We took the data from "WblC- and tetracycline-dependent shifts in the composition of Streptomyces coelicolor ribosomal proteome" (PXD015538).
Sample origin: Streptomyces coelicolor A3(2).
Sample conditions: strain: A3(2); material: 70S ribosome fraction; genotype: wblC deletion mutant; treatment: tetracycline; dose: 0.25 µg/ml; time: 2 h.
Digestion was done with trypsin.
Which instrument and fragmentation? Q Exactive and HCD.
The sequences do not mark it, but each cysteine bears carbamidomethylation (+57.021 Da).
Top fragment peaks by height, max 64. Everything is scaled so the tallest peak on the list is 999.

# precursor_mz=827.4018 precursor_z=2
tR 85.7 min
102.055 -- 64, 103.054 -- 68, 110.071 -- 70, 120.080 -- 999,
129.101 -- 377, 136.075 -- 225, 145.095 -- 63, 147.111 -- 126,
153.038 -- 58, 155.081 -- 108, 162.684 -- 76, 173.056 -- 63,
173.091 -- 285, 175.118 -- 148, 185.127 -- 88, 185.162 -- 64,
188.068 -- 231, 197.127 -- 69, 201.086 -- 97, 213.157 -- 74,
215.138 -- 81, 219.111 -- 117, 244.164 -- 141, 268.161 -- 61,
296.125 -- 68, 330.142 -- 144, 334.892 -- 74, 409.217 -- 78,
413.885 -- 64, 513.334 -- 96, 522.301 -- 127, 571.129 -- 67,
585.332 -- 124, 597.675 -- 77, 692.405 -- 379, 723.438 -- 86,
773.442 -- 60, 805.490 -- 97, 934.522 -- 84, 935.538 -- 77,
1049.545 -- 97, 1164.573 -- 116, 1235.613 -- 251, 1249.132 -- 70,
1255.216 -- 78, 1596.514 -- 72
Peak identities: Imm-F = 120.080; y6 = 692.405; a2 = 173.091; y11 = 1235.613; y1 = 175.118; b3-18 = 330.142; y4 = 522.301; internal AF = 219.111; y10 = 1164.573; b2 = 201.086; y7 = 805.490; y8 = 934.522; y3 = 409.217; a1 = 102.055
Leading candidate: EAFAADDELGIISFR, confident
Chemical formula: C74H112N18O25
Precursor error: -9.4 ppm
Share of listed intensity explained: 49%
Cleavages seen: 9 of 14
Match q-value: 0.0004
Protein match: Glycosyltransferase (SCO6756, Q9X7V1)
Location: 102-116
Organism: Streptomyces coelicolor
Measured neutral mass: 1652.789 Da
Order not fixed by the main ion series: E1-A2, F3-A4, G10-I11, S13-F14